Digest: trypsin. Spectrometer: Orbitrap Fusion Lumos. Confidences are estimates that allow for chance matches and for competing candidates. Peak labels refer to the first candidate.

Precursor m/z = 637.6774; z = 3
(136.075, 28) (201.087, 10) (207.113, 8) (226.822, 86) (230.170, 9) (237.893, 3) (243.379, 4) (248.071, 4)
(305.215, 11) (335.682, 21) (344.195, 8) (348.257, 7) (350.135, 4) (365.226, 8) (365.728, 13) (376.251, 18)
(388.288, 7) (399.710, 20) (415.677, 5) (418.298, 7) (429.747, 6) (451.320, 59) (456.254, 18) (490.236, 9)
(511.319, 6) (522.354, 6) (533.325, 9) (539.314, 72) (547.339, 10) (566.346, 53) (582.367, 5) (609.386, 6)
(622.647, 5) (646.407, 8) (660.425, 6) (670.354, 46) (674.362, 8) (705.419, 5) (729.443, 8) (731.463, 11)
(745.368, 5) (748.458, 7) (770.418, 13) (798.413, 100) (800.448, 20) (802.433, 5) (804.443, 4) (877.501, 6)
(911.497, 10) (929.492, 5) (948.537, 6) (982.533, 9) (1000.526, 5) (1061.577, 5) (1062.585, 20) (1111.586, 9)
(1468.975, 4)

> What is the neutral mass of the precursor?
Take the m/z, subtract 1.00728, multiply what remains by 3, and you get 1910.010 Da.

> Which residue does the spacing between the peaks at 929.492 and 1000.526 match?
A difference of 71.034 is observed; it matches alanine (A), residue mass 71.037.

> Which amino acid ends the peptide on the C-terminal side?
K, that is, lysine.

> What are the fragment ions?
| m/z | ion |
|---|---|
| 451.32 | y1 +K[TMTpro] |
| 566.35 | y2 +D |
| 800.45 | y4 +YA |
| 929.49 | y5 +E |
| 1000.53 | y6 +A |
| 376.25 | b1 +[TMTpro]-A |
| 539.31 | b2 +Y |
| 670.35 | b3 +M |
| 798.41 | b4 +Q |
| 911.50 | b5 +L |
| 982.53 | b6 +A |
| 1111.59 | b7 +E |
| 348.26 | a1 |
| 511.32 | a2 |
| 770.42 | a4 |
| 201.09 | int. AE |
| 350.14 | int. YAD |
| 136.08 | immonium Y |
| 305.22 | whole tag |

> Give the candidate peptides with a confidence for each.
[TMTpro]-AYMQLAEYADK[TMTpro] (99%)

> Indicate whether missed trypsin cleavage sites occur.
No, none.